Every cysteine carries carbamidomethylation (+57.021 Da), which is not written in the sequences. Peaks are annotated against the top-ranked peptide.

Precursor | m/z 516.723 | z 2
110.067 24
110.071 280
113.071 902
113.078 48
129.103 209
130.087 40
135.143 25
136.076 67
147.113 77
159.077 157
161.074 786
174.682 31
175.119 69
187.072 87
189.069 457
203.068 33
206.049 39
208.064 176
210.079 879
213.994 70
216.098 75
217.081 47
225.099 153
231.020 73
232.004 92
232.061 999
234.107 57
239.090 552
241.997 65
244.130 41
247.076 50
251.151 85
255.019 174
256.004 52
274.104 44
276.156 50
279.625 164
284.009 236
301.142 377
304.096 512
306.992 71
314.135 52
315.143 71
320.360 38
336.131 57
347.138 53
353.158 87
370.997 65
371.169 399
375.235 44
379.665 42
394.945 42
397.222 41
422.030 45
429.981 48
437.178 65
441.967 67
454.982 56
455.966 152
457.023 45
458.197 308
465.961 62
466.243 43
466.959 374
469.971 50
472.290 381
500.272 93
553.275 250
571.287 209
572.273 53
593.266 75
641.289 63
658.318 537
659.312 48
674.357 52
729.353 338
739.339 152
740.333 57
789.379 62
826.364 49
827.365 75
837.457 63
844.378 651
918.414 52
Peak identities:
ion	m/z
y2 +QS	234.107
y3 +H	371.169
y4 +S	458.197
y5 +L	571.287
y6 +S	658.318
y7 +A	729.353
y8 +D	844.378
b2 +GM	189.069
b3 +D	304.096
y2-H2O	216.098
y2-NH3	217.081
y3-H2O	353.158
y5-H2O	553.275
y6-NH3	641.289
y8-H2O	826.364
y8-NH3	827.365
a2	161.074
int DAS	274.104
int LSHQ	466.243
imm(H)	110.071
Likeliest peptide: GMDASLSHQS 99%
Modifications: none | Molecular formula: C40H65N13O17S | Share of listed intensity explained: 38% | Bonds covered: 7 of 9 | Taxon: Homo sapiens | Observed mass: 1031.431 Da

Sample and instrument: The sample is from Homo sapiens. Fragmentation was carried out by HCD.